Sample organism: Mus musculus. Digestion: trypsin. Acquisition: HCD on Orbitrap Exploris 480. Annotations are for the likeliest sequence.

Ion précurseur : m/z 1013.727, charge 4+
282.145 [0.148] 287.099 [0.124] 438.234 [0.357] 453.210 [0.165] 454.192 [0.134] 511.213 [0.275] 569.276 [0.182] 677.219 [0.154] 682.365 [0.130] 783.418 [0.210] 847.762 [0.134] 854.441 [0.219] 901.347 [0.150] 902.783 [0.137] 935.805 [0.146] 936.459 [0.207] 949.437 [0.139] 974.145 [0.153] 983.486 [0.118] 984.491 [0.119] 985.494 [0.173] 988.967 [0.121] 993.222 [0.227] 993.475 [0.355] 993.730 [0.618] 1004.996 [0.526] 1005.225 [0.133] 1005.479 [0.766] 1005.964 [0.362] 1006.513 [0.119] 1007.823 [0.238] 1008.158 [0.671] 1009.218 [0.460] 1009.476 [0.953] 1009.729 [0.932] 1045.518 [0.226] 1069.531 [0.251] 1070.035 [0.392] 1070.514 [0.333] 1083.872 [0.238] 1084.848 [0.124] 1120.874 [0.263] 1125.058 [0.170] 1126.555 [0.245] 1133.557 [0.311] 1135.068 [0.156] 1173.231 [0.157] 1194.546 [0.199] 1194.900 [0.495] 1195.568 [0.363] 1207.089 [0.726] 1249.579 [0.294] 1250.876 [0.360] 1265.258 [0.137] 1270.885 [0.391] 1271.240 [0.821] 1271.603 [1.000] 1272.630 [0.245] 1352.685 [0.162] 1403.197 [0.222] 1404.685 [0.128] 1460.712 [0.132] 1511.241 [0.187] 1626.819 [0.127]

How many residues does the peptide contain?
It has 36 residues.

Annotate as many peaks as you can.
  438.234 y4
  569.276 y5 +M
  682.365 y6 +L
  854.441 y8 +TA
  983.486 y9 +E
  783.418 y14(2+)
  1004.996 y18(2+)
  1069.531 y19(2+) +E
  1133.557 y20(2+) +Q
  1207.089 y21(2+) +F
  847.762 y22(3+) +K
  1352.685 y23(2+) +Y
  1403.197 y24(2+) +T
  935.805 y24(3+)
  1460.712 y25(2+) +D
  974.145 y25(3+)
  1511.241 y26(2+) +T
  1007.823 y26(3+)
  1045.518 y27(3+) +I
  1083.872 y28(3+) +D
  1126.555 y29(3+) +Q
  1194.546 y31(3+) +GM(ox)
  1125.058 y20-17(2+)
  282.145 b3-17
  453.210 b5-18
  454.192 b5-17
  511.213 b6-17
  901.347 b9-17
  1009.218 prec-18(4+)
  1009.476 prec-17(4+)
  287.099 GGDG internal
  984.491 y9 isotope
  1008.158 y26(3+) isotope
  1009.729 prec-17(4+) isotope
  1070.035 y19(2+) isotope

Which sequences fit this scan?
- QIGGDGM(ox)QDITDTYKFQEGQEEERLALETALMYGAK 99%

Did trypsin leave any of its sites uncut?
2 skipped, after K15 and R24.

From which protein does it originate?
Coagulation factor XIII A chain (F13a1, Q8BH61), residues 469 to 504.

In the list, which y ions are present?
y4, y5, y6, y8, y9, y14, y18, y19, y20, y21, y22, y23, y24, y25, y26, y27, y28, y29 and y31.